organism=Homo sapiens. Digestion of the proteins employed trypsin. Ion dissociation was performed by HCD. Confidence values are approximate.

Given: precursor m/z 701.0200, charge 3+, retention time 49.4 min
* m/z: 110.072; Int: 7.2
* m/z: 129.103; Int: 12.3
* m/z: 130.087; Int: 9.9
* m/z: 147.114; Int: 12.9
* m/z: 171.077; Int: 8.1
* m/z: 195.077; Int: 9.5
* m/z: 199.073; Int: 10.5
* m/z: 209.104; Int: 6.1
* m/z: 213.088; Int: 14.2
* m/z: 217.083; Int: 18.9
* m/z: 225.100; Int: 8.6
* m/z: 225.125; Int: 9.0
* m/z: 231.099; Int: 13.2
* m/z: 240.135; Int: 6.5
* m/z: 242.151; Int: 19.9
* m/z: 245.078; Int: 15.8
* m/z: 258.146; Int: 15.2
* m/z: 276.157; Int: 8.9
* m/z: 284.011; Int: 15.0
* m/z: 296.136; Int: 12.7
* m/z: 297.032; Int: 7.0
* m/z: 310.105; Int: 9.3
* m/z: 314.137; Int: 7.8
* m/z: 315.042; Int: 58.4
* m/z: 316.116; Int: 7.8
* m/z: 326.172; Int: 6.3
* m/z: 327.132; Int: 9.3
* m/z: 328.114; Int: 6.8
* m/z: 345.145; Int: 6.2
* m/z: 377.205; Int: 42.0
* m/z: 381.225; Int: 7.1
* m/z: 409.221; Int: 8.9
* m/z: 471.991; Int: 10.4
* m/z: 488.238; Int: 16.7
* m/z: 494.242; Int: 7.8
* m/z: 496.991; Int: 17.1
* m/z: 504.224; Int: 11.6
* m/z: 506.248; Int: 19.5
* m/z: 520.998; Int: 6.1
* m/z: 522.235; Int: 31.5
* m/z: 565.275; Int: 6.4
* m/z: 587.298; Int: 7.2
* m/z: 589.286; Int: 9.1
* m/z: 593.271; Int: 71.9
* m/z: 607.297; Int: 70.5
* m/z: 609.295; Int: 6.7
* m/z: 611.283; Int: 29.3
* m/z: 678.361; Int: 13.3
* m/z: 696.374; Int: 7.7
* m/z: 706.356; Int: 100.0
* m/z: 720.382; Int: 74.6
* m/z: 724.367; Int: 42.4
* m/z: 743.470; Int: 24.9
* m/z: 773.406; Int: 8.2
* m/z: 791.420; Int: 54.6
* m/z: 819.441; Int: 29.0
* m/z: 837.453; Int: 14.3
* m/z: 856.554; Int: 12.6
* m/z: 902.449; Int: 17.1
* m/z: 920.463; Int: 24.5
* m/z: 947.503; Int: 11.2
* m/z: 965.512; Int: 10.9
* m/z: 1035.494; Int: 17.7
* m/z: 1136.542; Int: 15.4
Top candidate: ESVSHAILQTDQ(+0.98)ALTETEK
Est. probability: 99%
Also possible: none found
Mass error: +7.6 ppm | Share of listed intensity explained: 77% | Backbone bonds with an ion: 14 of 18 | Taxon: Homo sapiens | Precursor neutral mass: 2100.038 Da
Fragment assignments: 706.356 = b7-H2O; 720.382 = y6; 593.271 = b6-H2O; 607.297 = y5; 791.420 = y7; 724.367 = b7; 377.205 = y3; 522.235 = b5-H2O; 611.283 = b6; 819.441 = b8-H2O; 920.463 = y8; 242.151 = int(LQ); 506.248 = y4; 217.083 = b2; 1035.494 = y9; 902.449 = y8-H2O; 488.238 = y4-H2O; 245.078 = int(DQ(+0.98)); 1136.542 = y10; 258.146 = y2-H2O; 837.453 = b8; 213.088 = int(TE-H2O); 231.099 = int(TE); 147.114 = y1; 296.136 = int(SHA); 129.103 = y1-H2O; 947.503 = b9-H2O; 965.512 = b9; 199.073 = b2-H2O; 130.087 = y1-NH3; 327.132 = int(QTD-H2O); 589.286 = y5-H2O; 276.157 = y2; 409.221 = int(SHAI); 225.100 = int(SH); 773.406 = y7-H2O; 316.116 = int(DQ(+0.98)A); 696.374 = a7; 110.072 = immonium H; 345.145 = int(QTD); 209.104 = int(HA)